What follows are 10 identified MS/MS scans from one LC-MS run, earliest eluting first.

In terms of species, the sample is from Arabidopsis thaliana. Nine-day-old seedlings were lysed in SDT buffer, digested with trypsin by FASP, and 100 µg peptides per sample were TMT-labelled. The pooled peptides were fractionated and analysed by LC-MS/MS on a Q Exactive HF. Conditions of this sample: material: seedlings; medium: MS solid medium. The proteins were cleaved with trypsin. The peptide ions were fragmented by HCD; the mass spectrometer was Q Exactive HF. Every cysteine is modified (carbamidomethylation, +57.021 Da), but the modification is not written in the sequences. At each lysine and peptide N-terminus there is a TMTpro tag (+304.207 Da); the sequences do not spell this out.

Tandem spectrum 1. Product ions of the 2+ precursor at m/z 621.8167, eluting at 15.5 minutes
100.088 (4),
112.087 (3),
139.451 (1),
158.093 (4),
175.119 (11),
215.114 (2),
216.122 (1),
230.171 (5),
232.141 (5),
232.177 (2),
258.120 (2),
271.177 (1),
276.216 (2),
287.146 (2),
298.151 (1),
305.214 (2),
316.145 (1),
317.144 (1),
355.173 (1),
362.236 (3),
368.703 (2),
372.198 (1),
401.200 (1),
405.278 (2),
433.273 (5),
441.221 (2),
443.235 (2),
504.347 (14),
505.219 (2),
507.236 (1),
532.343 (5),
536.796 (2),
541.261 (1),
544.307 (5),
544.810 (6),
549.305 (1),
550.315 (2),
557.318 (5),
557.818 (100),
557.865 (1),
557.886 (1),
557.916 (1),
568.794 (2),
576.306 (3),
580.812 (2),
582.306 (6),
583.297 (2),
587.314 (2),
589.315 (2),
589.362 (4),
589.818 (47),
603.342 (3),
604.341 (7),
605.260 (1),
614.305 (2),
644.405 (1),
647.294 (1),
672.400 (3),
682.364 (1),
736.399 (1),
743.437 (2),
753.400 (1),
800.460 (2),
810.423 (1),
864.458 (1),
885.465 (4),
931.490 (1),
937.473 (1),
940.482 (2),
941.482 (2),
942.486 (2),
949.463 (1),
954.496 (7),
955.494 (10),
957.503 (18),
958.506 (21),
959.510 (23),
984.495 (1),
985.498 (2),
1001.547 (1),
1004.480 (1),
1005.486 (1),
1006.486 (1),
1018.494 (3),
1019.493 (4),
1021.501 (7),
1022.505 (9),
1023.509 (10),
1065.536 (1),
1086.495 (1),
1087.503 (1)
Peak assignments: 112.09 immonium R-NH3, 158.09 y1-NH3, 175.12 y1, 215.11 y2-NH3, 232.14 y2, 305.21 cleaved tag, 362.24 b1, 372.20 y4-CH4SO, 405.28 a2, 433.27 b2, 443.24 y5-CH4SO, 504.35 a3, 507.24 y5, 532.34 b3, 589.36 b4, 589.82 prec-CH4SO++, 647.29 y7-CH4SO, 672.40 b5-CH4SO, 736.40 b5, 743.44 b6-CH4SO, 800.46 b7-CH4SO, 864.46 b7
Top candidate: GAVGM[+15.9949]AGM[+15.9949]GR (0.90)
Modifications: oxidation on M5 and oxidation on M8
Elemental formula: C43[13C]7H88N14[15N]2O16S2
Precursor mass error: +0.6 ppm
Cleavages seen: 8 of 9
Measured neutral mass: 1241.619 Da

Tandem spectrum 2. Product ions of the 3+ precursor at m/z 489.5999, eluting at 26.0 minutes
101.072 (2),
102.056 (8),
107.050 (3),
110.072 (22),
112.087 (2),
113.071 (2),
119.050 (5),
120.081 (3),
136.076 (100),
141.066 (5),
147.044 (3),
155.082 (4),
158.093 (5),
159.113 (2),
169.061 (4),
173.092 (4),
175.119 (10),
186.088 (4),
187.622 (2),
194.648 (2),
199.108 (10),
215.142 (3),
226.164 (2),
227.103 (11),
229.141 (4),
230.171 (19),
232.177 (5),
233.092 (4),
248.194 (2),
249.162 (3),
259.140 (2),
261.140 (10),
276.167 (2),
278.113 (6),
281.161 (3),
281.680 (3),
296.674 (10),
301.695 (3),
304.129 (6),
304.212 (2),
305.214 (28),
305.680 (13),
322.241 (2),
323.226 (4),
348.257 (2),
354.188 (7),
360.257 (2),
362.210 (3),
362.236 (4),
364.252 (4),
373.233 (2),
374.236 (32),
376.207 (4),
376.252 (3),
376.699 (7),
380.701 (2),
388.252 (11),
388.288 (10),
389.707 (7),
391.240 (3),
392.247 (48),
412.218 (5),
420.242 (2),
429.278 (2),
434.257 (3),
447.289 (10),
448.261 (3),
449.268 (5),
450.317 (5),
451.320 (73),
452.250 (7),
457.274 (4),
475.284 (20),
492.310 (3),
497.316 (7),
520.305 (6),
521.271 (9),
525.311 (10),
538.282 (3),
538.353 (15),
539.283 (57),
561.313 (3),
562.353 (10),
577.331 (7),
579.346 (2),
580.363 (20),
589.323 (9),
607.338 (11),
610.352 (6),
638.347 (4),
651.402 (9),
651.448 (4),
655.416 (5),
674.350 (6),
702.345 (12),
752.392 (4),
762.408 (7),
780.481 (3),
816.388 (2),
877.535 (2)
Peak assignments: 102.06 immonium E, 136.08 immonium Y, 158.09 int(NA-CO), 186.09 int(NA), 226.16 y1++, 278.11 int(YN), 281.68 y2-H2O++, 305.21 cleaved tag, 364.25 a1, 392.25 b1, 451.32 y1, 475.28 b2-CH4SO, 521.27 b2-H2O, 539.28 b2, 562.35 y2-H2O, 580.36 y2, 638.35 b3-CH4SO, 651.40 y3, 674.35 a3, 702.35 b3, 752.39 b4-CH4SO, 816.39 b4
Top candidate: SM[+15.9949]YNAEK (0.99)
Modifications: oxidation on M2
Elemental formula: C51[13C]14H105N11[15N]4O20S
Precursor mass error: +3.2 ppm
Cleavages seen: 6 of 6
Measured neutral mass: 1465.778 Da

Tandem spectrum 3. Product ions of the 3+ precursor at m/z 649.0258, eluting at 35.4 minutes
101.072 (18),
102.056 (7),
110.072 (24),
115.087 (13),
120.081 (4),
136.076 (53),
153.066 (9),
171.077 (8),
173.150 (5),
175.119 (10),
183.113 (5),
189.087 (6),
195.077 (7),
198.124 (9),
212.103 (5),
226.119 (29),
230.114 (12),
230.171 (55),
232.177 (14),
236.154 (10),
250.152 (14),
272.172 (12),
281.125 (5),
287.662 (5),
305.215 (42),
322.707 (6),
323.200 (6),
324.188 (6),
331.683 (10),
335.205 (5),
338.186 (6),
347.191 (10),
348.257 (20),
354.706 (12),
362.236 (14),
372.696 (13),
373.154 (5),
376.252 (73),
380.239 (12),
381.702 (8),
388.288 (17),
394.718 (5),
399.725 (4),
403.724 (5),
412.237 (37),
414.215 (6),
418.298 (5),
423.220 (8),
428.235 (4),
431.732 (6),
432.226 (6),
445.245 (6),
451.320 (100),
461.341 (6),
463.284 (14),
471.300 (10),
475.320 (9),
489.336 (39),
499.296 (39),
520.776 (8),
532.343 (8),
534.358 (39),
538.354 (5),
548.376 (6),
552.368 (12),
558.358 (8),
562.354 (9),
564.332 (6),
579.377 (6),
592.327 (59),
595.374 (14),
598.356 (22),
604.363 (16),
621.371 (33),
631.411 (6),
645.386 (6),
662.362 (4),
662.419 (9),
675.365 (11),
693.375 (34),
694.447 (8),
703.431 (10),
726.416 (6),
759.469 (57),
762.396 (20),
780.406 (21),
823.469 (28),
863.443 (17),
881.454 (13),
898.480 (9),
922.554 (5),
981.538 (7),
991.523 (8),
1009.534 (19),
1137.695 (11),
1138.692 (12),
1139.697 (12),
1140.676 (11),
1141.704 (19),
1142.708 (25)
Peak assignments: 101.07 immonium Q, 102.06 immonium E, 305.22 cleaved tag, 348.26 a1, 373.15 int(PQM[+15.9949]), 376.25 b1, 380.24 y4-CH4SO++, 403.72 y4-NH3++, 412.24 y4++, 451.32 y1, 463.28 b2, 534.36 y2-CH4SO, 564.33 a3, 592.33 b3, 598.36 y2, 662.42 y3-CH4SO, 675.37 b4-H2O, 693.38 b4, 726.42 y3, 759.47 y4-CH4SO, 762.40 b5-H2O, 780.41 b5, 823.47 y4, 863.44 b6-H2O, 881.45 b6
Top candidate: ASETSTQLPQM[+15.9949]K (0.99)
Modifications: oxidation on M11
Elemental formula: C70[13C]14H143N17[15N]4O28S
Precursor mass error: +3.7 ppm
Cleavages seen: 10 of 11
Measured neutral mass: 1944.056 Da

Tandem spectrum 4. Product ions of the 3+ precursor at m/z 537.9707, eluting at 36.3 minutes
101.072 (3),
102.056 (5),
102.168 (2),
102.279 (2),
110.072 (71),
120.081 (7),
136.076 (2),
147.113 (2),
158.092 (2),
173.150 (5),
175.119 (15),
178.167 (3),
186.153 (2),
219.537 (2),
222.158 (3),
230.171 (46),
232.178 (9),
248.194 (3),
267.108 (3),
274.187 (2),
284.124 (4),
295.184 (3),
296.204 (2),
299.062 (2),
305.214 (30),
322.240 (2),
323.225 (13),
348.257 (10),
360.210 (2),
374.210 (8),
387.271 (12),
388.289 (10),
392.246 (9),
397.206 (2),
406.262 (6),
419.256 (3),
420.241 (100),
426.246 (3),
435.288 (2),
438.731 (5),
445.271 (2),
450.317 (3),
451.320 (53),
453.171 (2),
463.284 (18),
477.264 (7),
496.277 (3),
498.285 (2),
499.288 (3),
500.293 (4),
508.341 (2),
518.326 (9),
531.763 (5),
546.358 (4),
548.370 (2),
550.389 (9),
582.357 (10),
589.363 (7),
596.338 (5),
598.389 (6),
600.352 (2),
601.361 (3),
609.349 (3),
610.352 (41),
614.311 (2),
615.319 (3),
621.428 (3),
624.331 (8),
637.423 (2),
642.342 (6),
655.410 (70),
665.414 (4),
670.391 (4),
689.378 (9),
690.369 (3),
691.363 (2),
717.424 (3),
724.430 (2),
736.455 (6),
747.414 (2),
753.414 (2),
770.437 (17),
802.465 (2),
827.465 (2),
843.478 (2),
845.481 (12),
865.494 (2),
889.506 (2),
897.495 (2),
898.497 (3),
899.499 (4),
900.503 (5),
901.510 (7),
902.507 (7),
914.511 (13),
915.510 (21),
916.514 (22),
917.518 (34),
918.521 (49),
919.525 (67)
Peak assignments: 102.06 immonium E, 110.07 immonium H, 120.08 immonium F, 305.21 cleaved tag, 374.21 b4++, 392.25 b1, 435.29 a2, 438.73 b5++, 445.27 b2-H2O, 451.32 y1, 453.17 int(HEAD), 463.28 b2, 531.76 b7++, 550.39 y2, 582.36 a3, 610.35 b3, 665.41 y3, 736.46 y4, 747.41 b4, 865.49 y5
Top candidate: SAFHEADVK (0.99)
Modifications: only the fixed ones
Elemental formula: C60[13C]14H116N14[15N]4O21
Precursor mass error: -0.7 ppm
Cleavages seen: 8 of 8
Measured neutral mass: 1610.890 Da

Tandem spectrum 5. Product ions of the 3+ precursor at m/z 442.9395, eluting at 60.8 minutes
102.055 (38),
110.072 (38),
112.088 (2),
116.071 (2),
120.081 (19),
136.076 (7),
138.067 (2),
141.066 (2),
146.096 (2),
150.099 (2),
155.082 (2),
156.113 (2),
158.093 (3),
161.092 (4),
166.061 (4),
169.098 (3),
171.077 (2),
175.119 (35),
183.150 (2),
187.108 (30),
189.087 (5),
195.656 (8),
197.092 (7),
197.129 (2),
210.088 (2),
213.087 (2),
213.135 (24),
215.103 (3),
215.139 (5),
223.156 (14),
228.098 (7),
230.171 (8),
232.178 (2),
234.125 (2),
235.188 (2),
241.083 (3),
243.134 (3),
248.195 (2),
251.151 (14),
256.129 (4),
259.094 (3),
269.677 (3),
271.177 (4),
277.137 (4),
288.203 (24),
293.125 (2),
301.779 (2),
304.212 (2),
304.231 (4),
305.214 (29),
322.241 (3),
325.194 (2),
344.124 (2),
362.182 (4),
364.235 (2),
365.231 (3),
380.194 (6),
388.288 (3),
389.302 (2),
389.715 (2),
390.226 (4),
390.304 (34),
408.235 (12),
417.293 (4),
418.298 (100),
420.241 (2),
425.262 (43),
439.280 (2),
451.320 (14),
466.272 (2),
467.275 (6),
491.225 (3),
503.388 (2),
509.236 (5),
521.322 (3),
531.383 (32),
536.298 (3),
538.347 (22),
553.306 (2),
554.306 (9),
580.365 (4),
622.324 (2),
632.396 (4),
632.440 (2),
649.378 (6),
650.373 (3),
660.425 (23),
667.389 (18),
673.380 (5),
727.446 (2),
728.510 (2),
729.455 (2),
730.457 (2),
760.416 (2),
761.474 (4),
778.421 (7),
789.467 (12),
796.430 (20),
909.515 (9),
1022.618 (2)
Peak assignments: 102.06 immonium E, 110.07 immonium H, 112.09 immonium R-NH3, 158.09 y1-NH3, 175.12 y1, 213.14 y3++, 215.14 int(IE-CO), 223.16 int(IH-CO), 241.08 int(EE-H2O), 243.13 int(IE), 251.15 int(IH), 259.09 int(EE), 269.68 y4++, 271.18 y2-NH3, 288.20 y2, 305.21 cleaved tag, 325.19 y5-H2O++, 362.18 int(EIH-H2O), 364.24 int(IHI), 380.19 int(EIH), 389.72 y6-H2O++, 390.30 a1, 408.24 y3-NH3, 418.30 b1, 425.26 y3, 503.39 a2, 509.24 int(EEIH), 521.32 y4-NH3, 531.38 b2, 538.35 y4, 649.38 y5-H2O, 660.43 b3, 667.39 y5, 761.47 a4, 778.42 y6-H2O, 789.47 b4, 796.43 y6, 909.52 y7
Top candidate: IIEEIHIR (0.99)
Modifications: only the fixed ones
Elemental formula: C54[13C]7H104N14[15N]2O16
Precursor mass error: -1.9 ppm
Cleavages seen: 7 of 7
Measured neutral mass: 1325.797 Da

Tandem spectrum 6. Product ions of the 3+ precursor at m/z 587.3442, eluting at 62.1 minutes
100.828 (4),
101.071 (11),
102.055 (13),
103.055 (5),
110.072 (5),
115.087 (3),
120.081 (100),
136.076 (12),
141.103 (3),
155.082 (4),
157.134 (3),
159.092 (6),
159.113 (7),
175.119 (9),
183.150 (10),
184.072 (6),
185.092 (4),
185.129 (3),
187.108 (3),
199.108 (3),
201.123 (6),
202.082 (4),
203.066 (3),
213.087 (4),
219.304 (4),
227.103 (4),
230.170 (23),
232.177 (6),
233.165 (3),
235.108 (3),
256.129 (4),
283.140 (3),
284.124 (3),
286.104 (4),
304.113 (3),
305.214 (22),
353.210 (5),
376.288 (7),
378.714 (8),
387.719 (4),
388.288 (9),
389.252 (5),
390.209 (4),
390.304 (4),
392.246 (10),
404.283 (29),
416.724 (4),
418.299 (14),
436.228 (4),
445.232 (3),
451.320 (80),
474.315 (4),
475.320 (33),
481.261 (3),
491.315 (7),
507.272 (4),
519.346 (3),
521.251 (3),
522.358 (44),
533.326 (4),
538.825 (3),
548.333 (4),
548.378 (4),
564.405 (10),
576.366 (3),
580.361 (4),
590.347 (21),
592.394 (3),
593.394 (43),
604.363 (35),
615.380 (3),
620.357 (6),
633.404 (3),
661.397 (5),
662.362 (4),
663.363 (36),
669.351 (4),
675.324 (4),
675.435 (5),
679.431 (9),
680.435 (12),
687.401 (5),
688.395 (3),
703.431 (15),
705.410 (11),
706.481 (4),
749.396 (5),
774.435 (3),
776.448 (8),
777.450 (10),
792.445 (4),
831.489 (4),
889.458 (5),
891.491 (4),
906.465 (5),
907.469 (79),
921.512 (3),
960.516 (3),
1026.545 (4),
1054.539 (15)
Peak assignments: 102.06 immonium E, 120.08 immonium F, 157.13 int(IA-CO), 185.13 int(IA), 203.07 int(SD), 286.10 int(TSD-H2O), 304.11 int(TSD), 305.21 cleaved tag, 376.29 a1, 404.28 b1, 451.32 y1, 475.32 b2, 522.36 y2, 576.37 a3, 593.39 y3, 604.36 b3, 687.40 b4-H2O, 705.41 b4, 706.48 y4, 774.44 b5-H2O, 792.45 b5, 889.46 b6-H2O, 907.47 b6, 1026.55 a7, 1054.54 b7
Top candidate: VAETSDFIAAK (0.99)
Modifications: only the fixed ones
Elemental formula: C67[13C]14H132N14[15N]4O24
Precursor mass error: +5.4 ppm
Cleavages seen: 10 of 10
Measured neutral mass: 1759.011 Da

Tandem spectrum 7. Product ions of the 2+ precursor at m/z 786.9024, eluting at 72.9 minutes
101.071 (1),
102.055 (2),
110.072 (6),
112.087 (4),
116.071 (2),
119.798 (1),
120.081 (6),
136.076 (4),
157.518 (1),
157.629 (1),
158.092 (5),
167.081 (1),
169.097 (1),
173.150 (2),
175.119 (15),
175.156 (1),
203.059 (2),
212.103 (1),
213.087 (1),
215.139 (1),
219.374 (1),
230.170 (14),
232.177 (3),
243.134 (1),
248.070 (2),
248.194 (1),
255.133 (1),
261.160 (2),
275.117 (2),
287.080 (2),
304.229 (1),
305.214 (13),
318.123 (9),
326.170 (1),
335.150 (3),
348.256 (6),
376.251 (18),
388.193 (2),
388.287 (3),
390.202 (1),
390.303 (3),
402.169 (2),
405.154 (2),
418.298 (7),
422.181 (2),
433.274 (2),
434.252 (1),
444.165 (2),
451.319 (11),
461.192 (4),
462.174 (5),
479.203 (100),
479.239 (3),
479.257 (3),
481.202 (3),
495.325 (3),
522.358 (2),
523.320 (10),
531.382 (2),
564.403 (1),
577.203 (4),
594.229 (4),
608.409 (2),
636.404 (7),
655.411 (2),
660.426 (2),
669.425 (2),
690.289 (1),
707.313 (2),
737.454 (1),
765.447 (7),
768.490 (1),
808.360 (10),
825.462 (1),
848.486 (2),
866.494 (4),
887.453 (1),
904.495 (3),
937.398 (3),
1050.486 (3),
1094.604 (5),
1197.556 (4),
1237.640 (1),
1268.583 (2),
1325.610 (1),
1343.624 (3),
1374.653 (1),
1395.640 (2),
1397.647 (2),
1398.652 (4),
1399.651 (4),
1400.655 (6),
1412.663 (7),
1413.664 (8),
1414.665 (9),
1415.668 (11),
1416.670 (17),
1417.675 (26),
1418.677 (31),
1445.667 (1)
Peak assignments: 102.06 immonium E, 112.09 immonium R-NH3, 120.08 immonium F, 158.09 y1-NH3, 175.12 y1, 215.14 int(TL), 243.13 int(LE), 248.07 int(SC), 261.16 int(FL), 305.21 cleaved tag, 318.12 y2-NH3, 335.15 y2, 348.26 a1, 376.25 b1, 390.20 int(FLE), 405.15 y3-NH3, 422.18 y3, 461.19 y4-H2O, 462.17 y4-NH3, 479.20 y4, 495.33 a2, 523.32 b2, 577.20 y5-NH3, 594.23 y5, 608.41 a3, 636.40 b3, 690.29 y6-NH3, 707.31 y6, 737.45 a4, 765.45 b4, 808.36 y7, 848.49 b5-H2O, 866.49 b5, 937.40 y8, 1050.49 y9, 1094.60 b7, 1197.56 y10
Top candidate: AFLETLDGSCR (0.99)
Modifications: only the fixed ones
Elemental formula: C61[13C]7H110N16[15N]2O22S
Precursor mass error: -2.3 ppm
Cleavages seen: 10 of 10
Measured neutral mass: 1571.790 Da

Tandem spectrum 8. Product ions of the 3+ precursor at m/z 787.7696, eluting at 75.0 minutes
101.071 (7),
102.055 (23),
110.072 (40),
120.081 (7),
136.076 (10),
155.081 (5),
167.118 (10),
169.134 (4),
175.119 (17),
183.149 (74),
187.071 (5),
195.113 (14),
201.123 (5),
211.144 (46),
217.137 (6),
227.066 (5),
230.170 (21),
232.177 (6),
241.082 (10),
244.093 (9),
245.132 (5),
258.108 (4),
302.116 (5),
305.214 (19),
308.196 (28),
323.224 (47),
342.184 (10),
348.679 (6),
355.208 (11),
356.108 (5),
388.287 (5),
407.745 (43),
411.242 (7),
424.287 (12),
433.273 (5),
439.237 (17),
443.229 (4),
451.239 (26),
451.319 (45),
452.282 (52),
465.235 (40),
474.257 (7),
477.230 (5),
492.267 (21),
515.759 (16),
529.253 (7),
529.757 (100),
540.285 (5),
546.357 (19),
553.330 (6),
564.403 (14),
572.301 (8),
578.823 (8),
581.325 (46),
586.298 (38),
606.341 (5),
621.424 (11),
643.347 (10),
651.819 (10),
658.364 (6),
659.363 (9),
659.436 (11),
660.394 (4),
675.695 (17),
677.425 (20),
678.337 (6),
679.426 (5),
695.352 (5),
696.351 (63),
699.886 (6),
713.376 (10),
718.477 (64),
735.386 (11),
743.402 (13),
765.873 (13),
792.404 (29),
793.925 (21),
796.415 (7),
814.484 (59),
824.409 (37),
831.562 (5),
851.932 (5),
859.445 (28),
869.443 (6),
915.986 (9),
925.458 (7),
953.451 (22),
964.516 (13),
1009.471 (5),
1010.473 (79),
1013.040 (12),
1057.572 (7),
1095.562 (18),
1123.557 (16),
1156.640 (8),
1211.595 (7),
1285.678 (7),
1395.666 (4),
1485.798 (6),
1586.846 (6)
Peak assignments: 102.06 immonium E, 110.07 immonium H, 258.11 int(AEG), 305.21 cleaved tag, 451.32 y1, 465.24 b6++, 529.76 b7++, 564.40 y2, 586.30 b8++, 606.34 b3, 621.42 y3, 651.82 b9++, 718.48 y4, 735.39 b4, 765.87 b11++, 792.40 b5, 831.56 y5
Top candidate: ETAEGHEIMLDIPGLK (0.99)
Modifications: only the fixed ones
Elemental formula: C92[13C]14H175N21[15N]4O32S
Precursor mass error: -1.6 ppm
Cleavages seen: 12 of 15
Measured neutral mass: 2360.287 Da

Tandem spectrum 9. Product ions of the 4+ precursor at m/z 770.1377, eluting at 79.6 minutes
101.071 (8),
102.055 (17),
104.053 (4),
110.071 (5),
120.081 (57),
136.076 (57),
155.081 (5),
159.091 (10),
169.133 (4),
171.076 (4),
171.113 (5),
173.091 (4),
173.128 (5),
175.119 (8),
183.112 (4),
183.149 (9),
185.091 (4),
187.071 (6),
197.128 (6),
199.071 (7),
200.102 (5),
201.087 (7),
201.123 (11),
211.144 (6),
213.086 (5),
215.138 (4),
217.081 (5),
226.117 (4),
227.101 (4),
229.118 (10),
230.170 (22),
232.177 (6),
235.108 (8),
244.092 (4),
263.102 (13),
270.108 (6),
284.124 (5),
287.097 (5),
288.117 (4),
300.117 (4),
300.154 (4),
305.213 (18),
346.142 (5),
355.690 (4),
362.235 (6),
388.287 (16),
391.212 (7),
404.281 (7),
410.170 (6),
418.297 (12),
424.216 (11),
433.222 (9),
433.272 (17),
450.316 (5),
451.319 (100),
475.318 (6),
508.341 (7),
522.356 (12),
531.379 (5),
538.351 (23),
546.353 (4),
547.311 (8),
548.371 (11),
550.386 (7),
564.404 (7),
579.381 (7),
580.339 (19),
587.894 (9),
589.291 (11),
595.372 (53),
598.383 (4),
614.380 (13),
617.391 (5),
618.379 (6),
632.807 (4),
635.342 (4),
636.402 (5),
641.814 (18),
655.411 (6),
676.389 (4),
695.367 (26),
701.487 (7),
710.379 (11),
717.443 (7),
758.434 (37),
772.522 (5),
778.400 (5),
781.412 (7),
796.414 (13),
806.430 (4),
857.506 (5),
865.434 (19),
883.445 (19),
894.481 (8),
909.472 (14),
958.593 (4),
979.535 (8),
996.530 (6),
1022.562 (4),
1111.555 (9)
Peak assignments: 102.06 immonium E, 120.08 immonium F, 136.08 immonium Y, 155.08 int(TA-H2O), 171.11 int(GI), 173.09 int(TA), 173.13 int(SL-CO), 183.11 int(SL-H2O), 199.07 int(DT-H2O), 201.09 int(AE), 201.12 int(SL), 217.08 int(DT), 229.12 int(LD), 235.11 int(FD-CO), 263.10 int(FD), 270.11 int(DTA-H2O), 287.10 int(DNG), 288.12 int(DTA), 300.15 int(AEV), 305.21 cleaved tag, 362.24 b1, 410.17 int(DFF), 433.27 b2, 451.32 y1, 538.35 y2, 580.34 b3, 595.37 y3, 695.37 b4, 758.43 y4, 778.40 b5-H2O, 796.41 b5, 857.51 y5, 865.43 b6-H2O, 883.45 b6, 996.53 b7, 1111.56 b8
Top candidate: GAFDTSLDNGIDFFDTAEVYGSK (0.99)
Modifications: only the fixed ones
Elemental formula: C126[13C]14H207N27[15N]4O46
Precursor mass error: +1.8 ppm
Cleavages seen: 13 of 22
Measured neutral mass: 3076.522 Da

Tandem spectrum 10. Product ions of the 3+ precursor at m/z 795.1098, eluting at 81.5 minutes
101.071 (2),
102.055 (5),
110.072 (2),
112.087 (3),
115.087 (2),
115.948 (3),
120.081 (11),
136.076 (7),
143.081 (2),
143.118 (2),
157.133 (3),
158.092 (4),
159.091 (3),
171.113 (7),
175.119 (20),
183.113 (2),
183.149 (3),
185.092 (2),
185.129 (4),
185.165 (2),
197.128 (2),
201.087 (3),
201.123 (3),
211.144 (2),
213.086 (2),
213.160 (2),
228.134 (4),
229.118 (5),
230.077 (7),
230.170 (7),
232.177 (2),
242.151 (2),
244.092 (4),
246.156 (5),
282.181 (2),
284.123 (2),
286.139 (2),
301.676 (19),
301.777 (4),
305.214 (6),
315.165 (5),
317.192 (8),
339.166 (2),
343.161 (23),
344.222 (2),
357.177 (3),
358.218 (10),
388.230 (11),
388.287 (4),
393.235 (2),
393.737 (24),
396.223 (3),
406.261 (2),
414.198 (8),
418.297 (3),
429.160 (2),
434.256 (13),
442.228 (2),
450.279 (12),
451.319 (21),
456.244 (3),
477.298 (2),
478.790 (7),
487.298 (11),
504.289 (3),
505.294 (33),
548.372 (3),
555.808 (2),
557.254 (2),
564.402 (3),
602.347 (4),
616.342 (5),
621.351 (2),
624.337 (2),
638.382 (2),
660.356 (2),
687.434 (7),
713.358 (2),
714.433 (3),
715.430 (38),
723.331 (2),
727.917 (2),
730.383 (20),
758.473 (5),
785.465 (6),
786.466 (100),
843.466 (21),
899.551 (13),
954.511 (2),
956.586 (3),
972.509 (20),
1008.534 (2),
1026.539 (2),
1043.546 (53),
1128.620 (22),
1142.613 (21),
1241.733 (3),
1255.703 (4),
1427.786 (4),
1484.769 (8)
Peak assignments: 102.06 immonium E, 112.09 immonium R-NH3, 115.09 int(AA-CO), 143.08 int(AA), 143.12 int(IG-CO), 157.13 int(LA-CO), 158.09 y1-NH3, 171.11 int(IG), 175.12 y1, 183.15 int(PL-CO), 185.13 int(LA), 185.17 int(LV-CO), 201.09 int(AE), 201.12 int(DL-CO), 211.14 int(PL), 213.16 int(LV), 228.13 int(LN), 229.12 int(DL), 230.08 int(GGD), 242.15 int(AIG), 244.09 int(NE), 246.16 y2, 282.18 int(APL), 286.14 int(GDL), 305.21 cleaved tag, 317.19 y3, 339.17 int(ELN-H2O), 343.16 int(NEV), 357.18 int(ELN), 388.23 y4, 406.26 a1, 414.20 int(NEVA), 434.26 b1, 456.24 int(LNEV), 477.30 a2, 487.30 y5, 505.29 b2, 602.35 b3, 616.34 y6, 687.43 a4, 713.36 y7-NH3, 715.43 b4, 730.38 y7, 758.47 a5, 786.47 b5, 843.47 y8, 899.55 b6, 972.51 y9, 1043.55 y10, 1128.62 b9, 1142.61 y11, 1255.70 y12, 1484.77 y15
Top candidate: EAPLAIGGDLVAELNEVAAAR (0.99)
Modifications: only the fixed ones
Elemental formula: C98[13C]7H176N26[15N]2O34
Precursor mass error: -0.2 ppm
Cleavages seen: 18 of 20
Measured neutral mass: 2382.308 Da